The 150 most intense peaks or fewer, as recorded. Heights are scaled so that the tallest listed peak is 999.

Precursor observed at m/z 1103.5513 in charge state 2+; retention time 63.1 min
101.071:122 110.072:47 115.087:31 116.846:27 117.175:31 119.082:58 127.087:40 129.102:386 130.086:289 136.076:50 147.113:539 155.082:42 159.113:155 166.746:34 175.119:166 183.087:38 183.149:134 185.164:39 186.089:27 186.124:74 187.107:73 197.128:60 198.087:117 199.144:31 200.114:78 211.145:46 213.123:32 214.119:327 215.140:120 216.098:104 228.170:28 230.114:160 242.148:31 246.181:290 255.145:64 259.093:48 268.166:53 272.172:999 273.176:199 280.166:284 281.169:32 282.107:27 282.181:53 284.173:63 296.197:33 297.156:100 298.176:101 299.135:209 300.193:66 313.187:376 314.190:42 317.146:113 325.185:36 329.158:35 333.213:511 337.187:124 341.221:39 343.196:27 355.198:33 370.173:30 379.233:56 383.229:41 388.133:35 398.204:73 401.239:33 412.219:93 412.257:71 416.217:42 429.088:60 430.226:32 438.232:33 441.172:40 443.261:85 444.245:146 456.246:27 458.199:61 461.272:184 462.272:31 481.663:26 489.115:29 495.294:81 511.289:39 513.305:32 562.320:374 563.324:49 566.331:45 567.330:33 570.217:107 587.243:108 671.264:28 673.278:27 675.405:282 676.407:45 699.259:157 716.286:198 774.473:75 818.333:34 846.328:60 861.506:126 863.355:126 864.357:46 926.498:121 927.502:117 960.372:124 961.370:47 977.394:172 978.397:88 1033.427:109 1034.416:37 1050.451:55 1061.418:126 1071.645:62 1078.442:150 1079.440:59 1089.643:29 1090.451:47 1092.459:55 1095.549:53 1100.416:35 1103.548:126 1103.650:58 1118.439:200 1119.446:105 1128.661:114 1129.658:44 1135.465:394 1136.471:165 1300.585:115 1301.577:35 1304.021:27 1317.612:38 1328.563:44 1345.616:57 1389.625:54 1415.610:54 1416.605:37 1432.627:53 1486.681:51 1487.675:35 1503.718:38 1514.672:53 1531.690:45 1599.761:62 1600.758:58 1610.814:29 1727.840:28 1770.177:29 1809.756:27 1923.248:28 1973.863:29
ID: (carb)-REEEEFNTGPLSVLTQSVK
Confidence: almost certain
Modified residues: carbamylation on the N-terminus
Molecular formula: C94H152N26O35
Monoisotopic mass: 2205.0913 Da
Taxon: Homo sapiens
Fragment ions:
- 101.071: imm(Q)
- 127.087: internal-GP-CO
- 129.102: y1-H2O
- 130.086: y1-NH3
- 147.113: y1
- 155.082: internal-GP
- 159.113: internal-SV-CO
- 183.149: internal-PL-CO
- 187.107: internal-SV
- 197.128: internal-LT-H2O
- 198.087: internal-NT-H2O
- 200.114: b1
- 211.145: internal-PL
- 215.140: internal-LT
- 216.098: internal-NT
- 228.170: y2-H2O
- 230.114: internal-TQ
- 246.181: y2
- 259.093: internal-EE
- 268.166: internal-GPL
- 280.166: internal-PLS-H2O
- 281.169: internal-PLS-H2O iso1
- 282.181: internal-LSV-H2O
- 298.176: internal-PLS
- 299.135: internal-TQS-H2O
- 300.193: internal-LSV
- 317.146: internal-TQS
- 325.185: internal-LTQ-H2O
- 329.158: b2
- 333.213: y3
- 343.196: internal-LTQ
- 355.198: internal-GPLS
- 370.173: internal-NTGP
- 388.133: internal-EEE
- 401.239: internal-SVLT
- 416.217: internal-TQSV
- 441.172: b3-NH3
- 443.261: y4-H2O
- 444.245: y4-NH3
- 458.199: b3
- 461.272: y4
- 462.272: y4 iso1
- 562.320: y5
- 563.324: y5 iso1
- 570.217: b4-NH3
- 587.243: b4
- 675.405: y6
- 676.407: y6 iso1
- 699.259: b5-NH3
- 716.286: b5
- 774.473: y7
- 846.328: b6-NH3
- 861.506: y8
- 863.355: b6
- 864.357: b6 iso1
- 960.372: b7-NH3
- 961.370: b7-NH3 iso1
- 977.394: b7
- 978.397: b7 iso1
- 1050.451: a8
- 1061.418: b8-NH3
- 1071.645: y10
- 1078.442: b8
- 1079.440: b8 iso1
- 1103.548: parent++
- 1118.439: b9-NH3
- 1119.446: b9-NH3 iso1
- 1128.661: y11
- 1129.658: y11 iso1
- 1135.465: b9
- 1136.471: b9 iso1
- 1317.612: a11
- 1328.563: b11-NH3
- 1345.616: b11
- 1415.610: b12-NH3
- 1416.605: b12-NH3 iso1
- 1432.627: b12
- 1503.718: a13
- 1514.672: b13-NH3
- 1531.690: b13
- 1727.840: b15-H2O

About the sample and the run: The biological source of the sample is Homo sapiens. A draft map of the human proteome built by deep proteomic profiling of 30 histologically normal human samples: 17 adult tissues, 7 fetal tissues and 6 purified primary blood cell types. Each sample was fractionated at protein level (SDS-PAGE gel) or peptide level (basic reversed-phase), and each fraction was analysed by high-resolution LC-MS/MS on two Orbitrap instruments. Sample conditions: clinical group: histologically normal; time: adult; material: CD4+ T cells; extract: basic reversed-phase peptide fractionation; method: basic reversed-phase fractionation, LTQ Orbitrap Velos; fraction: 19. enzyme=trypsin. Precursor fragmentation: HCD.